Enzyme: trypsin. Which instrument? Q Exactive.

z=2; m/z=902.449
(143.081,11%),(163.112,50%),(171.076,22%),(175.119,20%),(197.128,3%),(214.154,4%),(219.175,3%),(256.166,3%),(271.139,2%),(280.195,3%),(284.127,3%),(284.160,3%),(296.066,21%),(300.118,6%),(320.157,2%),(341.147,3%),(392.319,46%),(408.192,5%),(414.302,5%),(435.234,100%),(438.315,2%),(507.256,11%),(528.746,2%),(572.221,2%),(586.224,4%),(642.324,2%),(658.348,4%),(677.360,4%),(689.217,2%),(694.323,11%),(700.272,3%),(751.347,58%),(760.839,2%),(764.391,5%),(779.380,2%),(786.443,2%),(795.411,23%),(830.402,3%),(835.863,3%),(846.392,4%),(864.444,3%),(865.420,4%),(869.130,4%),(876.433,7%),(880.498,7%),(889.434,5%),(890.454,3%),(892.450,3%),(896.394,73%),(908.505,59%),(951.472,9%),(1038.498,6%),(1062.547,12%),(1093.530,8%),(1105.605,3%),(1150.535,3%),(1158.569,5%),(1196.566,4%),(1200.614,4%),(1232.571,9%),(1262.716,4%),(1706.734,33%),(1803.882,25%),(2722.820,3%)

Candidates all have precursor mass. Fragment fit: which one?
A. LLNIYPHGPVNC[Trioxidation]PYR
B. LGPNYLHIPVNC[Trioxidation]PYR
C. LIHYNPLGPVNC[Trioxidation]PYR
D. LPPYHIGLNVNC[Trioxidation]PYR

B, that is, LGPNYLHIPVNC[Trioxidation]PYR. Count of matched b and y ions: 6 for A, 8 for B, 6 for C and 5 for D.

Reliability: 90%
Labelled peaks: 175.12 = y(1) | 435.23 = y(3) | 586.22 = y(4) | 658.35 = b(6) | 700.27 = y(5) | 795.41 = b(7) | 880.50 = a(8) | 896.39 = y(7) | 908.51 = b(8) | 1803.88 = precursor